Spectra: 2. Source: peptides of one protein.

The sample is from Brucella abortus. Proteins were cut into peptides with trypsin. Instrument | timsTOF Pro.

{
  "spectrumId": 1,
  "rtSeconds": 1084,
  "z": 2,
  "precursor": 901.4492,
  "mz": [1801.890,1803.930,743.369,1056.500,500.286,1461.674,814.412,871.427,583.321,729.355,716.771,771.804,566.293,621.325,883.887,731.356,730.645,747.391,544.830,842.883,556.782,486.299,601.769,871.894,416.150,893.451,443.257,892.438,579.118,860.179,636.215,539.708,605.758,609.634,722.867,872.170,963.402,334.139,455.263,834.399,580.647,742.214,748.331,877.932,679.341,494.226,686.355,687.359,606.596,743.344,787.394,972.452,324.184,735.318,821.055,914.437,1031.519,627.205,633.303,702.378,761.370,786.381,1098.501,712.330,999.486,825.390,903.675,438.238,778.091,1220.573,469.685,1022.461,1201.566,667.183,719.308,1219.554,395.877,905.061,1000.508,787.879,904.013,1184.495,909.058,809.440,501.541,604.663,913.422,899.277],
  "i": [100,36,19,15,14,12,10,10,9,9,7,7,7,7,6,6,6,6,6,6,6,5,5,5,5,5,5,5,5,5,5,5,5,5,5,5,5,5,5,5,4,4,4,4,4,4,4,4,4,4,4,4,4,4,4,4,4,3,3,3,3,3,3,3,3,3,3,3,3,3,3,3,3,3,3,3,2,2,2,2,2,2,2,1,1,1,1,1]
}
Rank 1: QVINQYGQGAGADGPQAK
Estimated confidence: 0.99
Fragment annotation: b4-NH3+ (438.238); y4+ (443.257); b4+ (455.263); y5+ (500.286); b5-NH3+ (566.293); b5+ (583.321); y13-NH3++ (601.769); y7+ (686.355); b6-NH3+ (729.355); y8+ (743.369); b7-NH3+ (786.381); y16++ (787.879); y9+ (814.412); y10+ (871.427); precursor-H2O++ (892.438); b8-NH3+ (914.437); y11+ (999.486); y12+ (1056.500); y13-H2O+ (1201.566); y13+ (1219.554); y15+ (1461.674); precursor+ (1801.890)

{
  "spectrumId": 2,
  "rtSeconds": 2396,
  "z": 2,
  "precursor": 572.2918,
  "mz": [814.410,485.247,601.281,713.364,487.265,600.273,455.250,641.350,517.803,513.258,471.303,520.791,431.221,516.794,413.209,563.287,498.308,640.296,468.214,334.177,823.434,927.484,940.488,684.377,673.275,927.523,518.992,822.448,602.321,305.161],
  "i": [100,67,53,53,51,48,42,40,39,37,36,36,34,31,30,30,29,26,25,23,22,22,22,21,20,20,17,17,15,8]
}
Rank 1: TDLTLDYFR
Estimated confidence: 0.99
Fragment annotation: y2-NH3+ (305.161); b4-H2O+ (413.209); b4+ (431.221); y7-H2O++ (455.250); y3+ (485.247); y8-NH3++ (513.258); precursor-H2O++ (563.287); y4+ (600.273); y5+ (713.364); y6+ (814.410); y7+ (927.484)

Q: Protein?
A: Uncharacterized protein BruAb2_0312 (BruAb2_0312, Q579D9).

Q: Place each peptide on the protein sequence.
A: TDLTLDYFR (106-114), QVINQYGQGAGADGPQAK (249-266).

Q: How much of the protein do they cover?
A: 27 of 284 residues (10%).